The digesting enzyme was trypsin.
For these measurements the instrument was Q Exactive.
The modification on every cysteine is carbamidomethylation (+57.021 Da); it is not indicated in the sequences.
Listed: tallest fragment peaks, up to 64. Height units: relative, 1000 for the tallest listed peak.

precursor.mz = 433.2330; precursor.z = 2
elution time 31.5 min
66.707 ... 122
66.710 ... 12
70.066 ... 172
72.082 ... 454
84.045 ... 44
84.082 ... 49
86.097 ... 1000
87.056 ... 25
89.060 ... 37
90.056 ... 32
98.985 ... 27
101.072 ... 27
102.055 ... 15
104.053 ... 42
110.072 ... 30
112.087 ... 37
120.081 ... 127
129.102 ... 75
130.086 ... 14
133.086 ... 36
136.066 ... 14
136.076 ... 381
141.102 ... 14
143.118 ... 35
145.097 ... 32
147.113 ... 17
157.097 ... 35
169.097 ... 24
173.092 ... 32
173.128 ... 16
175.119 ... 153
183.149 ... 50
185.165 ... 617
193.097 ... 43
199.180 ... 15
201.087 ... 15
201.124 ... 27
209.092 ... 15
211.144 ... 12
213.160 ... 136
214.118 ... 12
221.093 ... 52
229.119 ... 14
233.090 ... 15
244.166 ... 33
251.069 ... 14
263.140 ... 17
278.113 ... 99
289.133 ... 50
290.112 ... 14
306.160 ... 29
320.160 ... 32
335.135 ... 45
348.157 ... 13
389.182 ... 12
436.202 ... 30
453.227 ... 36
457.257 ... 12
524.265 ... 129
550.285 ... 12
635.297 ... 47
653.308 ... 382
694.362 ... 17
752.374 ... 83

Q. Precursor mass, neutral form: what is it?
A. 864.451 Da, the result of (m/z minus 1.00728) times 2.

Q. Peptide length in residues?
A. Number of residues: 7.

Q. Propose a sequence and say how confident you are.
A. LVEAFMR
Confidence in the match: firm, 99%

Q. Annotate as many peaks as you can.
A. 175.12: y1+; 306.16: y2+; 453.23: y3+; 524.27: y4+; 653.31: y5+; 752.37: y6+; 213.16: b2+; 289.13: y2-NH3+; 436.20: y3-NH3+; 635.30: y5-H2O+; 185.17: a2+; 173.09: int. EA-CO; 201.09: int. EA; 201.12: int. VE-CO; 229.12: int. VE; 348.16: int. EAF; 72.08: imm(V); 84.05: imm(E-H2O); 86.10: imm(L/I); 102.06: imm(E); 104.05: imm(M); 112.09: imm(R-NH3); 120.08: imm(F)

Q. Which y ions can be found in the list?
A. y1, y2, y3, y4, y5 and y6.

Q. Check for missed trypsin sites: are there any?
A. There are none.